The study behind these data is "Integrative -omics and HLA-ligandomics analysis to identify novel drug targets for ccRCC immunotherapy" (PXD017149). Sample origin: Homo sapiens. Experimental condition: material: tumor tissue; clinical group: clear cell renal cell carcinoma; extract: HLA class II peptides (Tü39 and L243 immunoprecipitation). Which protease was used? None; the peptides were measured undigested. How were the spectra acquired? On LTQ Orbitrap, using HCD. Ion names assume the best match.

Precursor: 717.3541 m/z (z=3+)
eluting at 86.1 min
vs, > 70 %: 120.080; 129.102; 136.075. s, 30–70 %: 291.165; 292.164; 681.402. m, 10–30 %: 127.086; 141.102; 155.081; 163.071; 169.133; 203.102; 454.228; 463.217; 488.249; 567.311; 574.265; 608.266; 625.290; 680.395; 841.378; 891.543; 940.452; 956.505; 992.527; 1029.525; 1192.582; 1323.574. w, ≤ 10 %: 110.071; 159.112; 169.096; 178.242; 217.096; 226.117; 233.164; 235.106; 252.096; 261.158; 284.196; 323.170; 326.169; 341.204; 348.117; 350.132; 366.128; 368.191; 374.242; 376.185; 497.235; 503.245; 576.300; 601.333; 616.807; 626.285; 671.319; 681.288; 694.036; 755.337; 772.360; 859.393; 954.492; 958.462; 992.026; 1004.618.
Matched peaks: 120.080 imm(F), 127.086 int(GP-CO), 136.075 imm(Y), 155.081 int(GP), 163.071 y2, 217.096 int(FS-H2O), 233.164 int(FL-CO), 235.106 int(FS), 252.096 b3-NH3, 261.158 int(FL), 291.165 y3, 292.164 int(YK), 326.169 int(PVE), 348.117 int(YSD-H2O), 350.132 int(SDF), 366.128 int(YSD), 368.191 b4, 374.242 int(FLL), 376.185 int(DFL), 454.228 y4, 463.217 int(SDFL), 497.235 b5, 567.311 y5, 608.266 b7-NH3, 625.290 b7, 680.395 y6, 755.337 b8-NH3, 772.360 b8, 841.378 b9-H2O, 859.393 b9, 940.452 b10-H2O, 958.462 b10, 1029.525 y9, 1192.582 y10, 1323.574 b13
Leading candidate: NGPVEGAFSVYSDFLLYKSG (confidence 99%)
Modified residues: none
Elemental formula: C100H144N22O31
Precursor error: +1.7 ppm
Cleavages seen: 13 of 19
Source protein: Cathepsin B (CTSB, P07858)
Location: 246-265
Protein's organism: Homo sapiens
Observed mass: 2149.040 Da